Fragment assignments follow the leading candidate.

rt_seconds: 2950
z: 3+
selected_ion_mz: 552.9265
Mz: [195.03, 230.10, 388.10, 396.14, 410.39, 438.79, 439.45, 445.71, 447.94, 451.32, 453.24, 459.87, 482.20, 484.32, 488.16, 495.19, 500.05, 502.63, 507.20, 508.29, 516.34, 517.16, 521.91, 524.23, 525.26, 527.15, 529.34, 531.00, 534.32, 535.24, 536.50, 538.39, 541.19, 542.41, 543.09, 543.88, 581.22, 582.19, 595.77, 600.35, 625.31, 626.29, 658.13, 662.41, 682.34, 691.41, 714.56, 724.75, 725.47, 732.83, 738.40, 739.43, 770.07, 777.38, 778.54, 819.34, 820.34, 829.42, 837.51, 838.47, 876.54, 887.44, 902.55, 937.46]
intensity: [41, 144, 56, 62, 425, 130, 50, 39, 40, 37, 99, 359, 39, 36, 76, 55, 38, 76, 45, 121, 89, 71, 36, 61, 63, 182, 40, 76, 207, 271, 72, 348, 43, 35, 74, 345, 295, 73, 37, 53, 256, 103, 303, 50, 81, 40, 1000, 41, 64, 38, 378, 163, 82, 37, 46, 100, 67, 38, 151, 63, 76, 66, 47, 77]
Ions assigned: [(625.31, "y5"), (738.40, "y6 +I"), (837.51, "y7 +V"), (538.39, "y9++ +TH"), (595.77, "y10++ +D"), (459.87, "b9++"), (691.41, "b13++"), (682.34, "b13-H2O++"), (410.39, "b8++ or y7-H2O++"), (516.34, "y14+++ or b10++"), (626.29, "y5 M+1"), (739.43, "y6 M+1"), (838.47, "y7 M+1")]
Shortlist:
* (pyro)-QPGSNDTHVIGEYTR, 99%
Modified residues: cyclisation to pyroglutamate on the N-terminus
Elemental formula: C70H105N21O26
Matched intensity: 32%
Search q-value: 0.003
Protein: Lipoprotein (MXAN_6367, Q1CYN2)
Taxon: Myxococcus xanthus
Precursor neutral mass: 1655.758 Da

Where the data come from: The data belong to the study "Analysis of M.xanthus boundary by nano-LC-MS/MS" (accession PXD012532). The sample was obtained from Myxococcus xanthus DK 1622. Conditions of this sample: strain: DK1622; material: colony cells from interaction zone; medium: CTT agar (1.5%); pairing: wild type with wild type (non-boundary); genotype: wild type. Enzyme used for proteolysis: trypsin. Instrument: LTQ Orbitrap Velos (fragmentation by CID). Expect fragment mass errors of up to 0.5 m/z.